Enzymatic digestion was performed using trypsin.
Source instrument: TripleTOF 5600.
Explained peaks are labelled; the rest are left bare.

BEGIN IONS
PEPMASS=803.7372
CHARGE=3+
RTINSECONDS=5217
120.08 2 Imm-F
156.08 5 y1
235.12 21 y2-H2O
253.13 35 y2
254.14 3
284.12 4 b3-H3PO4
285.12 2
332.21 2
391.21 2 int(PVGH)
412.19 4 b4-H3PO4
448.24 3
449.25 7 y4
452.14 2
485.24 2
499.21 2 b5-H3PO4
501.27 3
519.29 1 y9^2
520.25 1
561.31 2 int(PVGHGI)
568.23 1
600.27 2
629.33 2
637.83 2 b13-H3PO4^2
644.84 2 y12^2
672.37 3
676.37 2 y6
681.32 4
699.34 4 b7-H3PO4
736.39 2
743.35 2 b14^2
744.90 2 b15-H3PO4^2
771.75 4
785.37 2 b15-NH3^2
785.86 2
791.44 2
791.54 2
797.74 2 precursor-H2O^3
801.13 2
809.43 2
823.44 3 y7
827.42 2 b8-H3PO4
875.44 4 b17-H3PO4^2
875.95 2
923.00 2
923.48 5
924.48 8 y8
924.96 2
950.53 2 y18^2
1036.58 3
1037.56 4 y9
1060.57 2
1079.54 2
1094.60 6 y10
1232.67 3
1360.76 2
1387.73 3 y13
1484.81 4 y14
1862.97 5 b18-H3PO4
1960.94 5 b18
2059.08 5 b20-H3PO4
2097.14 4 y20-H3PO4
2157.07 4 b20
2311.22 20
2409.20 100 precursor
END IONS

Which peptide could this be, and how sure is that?
VDS[+79.9663]QSSLKPVGHGITFNLPVPH
Estimated confidence: good
Also possible: none close

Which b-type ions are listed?
b14, b18 and b20.

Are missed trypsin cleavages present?
None present.

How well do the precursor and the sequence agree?
Calculation gives m/z 803.7369, hence an error of +0.3 ppm.

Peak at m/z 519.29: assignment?
The peak at m/z 519.29 is the ion y9^2, which here means the last 9 residues (ITFNLPVPH), charge 2+.